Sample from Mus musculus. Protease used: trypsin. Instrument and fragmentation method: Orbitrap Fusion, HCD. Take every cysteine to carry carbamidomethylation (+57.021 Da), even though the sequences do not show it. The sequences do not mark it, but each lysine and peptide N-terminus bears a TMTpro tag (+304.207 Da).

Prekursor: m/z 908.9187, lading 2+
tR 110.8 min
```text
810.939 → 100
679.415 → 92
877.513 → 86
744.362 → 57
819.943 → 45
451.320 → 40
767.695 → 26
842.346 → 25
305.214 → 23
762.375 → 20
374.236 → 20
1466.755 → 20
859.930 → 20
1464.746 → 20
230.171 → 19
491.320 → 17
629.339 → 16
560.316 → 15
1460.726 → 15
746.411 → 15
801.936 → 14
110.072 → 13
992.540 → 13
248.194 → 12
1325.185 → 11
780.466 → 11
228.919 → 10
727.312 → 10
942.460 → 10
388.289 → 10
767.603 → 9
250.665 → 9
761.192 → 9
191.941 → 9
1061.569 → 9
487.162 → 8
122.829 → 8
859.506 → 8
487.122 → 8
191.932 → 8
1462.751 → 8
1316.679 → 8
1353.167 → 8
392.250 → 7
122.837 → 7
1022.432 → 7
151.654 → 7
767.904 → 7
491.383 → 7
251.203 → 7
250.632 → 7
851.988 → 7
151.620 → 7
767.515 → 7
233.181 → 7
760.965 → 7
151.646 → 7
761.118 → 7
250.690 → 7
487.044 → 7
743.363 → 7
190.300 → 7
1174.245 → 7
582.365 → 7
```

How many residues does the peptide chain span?
Number of residues: 9.

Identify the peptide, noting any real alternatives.
S[Phospho]WS[Phospho]DPTPMK (prob. 99%)

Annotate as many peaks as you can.
451.320 y1, 582.365 y2, 679.415 y3, 780.466 y4, 877.513 y5, 992.540 y6, 859.506 y5-H2O, 1061.569 y7-H3PO4, 560.316 b2-H3PO4, 727.312 b3-H3PO4, 842.346 b4-H3PO4, 859.930 prec-H3PO4++, 305.214 whole tag

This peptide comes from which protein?
NMDA receptor synaptonuclear signaling and neuronal migration factor (Nsmf, Q99NF2), residues 292 to 300.